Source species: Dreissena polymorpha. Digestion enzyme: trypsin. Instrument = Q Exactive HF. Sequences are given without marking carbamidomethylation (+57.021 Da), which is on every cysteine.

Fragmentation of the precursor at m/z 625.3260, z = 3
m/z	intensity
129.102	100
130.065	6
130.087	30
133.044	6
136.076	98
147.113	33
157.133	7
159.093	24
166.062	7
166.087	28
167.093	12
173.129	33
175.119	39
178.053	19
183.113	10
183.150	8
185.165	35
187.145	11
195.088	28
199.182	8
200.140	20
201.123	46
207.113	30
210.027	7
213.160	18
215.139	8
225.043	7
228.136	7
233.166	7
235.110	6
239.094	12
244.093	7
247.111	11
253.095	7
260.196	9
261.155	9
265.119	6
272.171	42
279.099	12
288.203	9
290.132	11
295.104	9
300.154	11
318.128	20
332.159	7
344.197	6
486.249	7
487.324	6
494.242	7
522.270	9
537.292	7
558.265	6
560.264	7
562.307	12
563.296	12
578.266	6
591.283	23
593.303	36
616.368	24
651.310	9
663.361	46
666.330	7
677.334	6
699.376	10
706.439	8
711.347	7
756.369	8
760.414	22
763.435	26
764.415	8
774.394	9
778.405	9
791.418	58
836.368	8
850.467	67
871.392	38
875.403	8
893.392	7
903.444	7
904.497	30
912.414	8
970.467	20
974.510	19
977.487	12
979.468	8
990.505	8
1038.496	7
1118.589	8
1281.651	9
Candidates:
* GHGELVYDVLQTVCKR, 99%
Molecular formula: C81H132N24O25S
Theoretical neutral mass: 1872.9516 Da
Cleavages seen: 10 of 15
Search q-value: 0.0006
Protein: Triokinase/FMN cyclase (DPMN_087495, A0A9D4QWY6)
Protein positions: 435-450
Organism: Dreissena polymorpha
Neutral mass: 1872.956 Da
Identified fragments: C(cam) immonium at 133.044, Y immonium at 136.076, a2 at 167.093, y1 at 175.119, b2 at 195.088, internal GEL at 300.154, b5 at 494.242, y4 at 562.307, b6 at 593.303, y5 at 663.361, b7 at 756.369, y6-NH3 at 774.394, y6 at 791.418, b8 at 871.392, y7 at 904.497, b9 at 970.467, y9 at 1118.589, y10 at 1281.651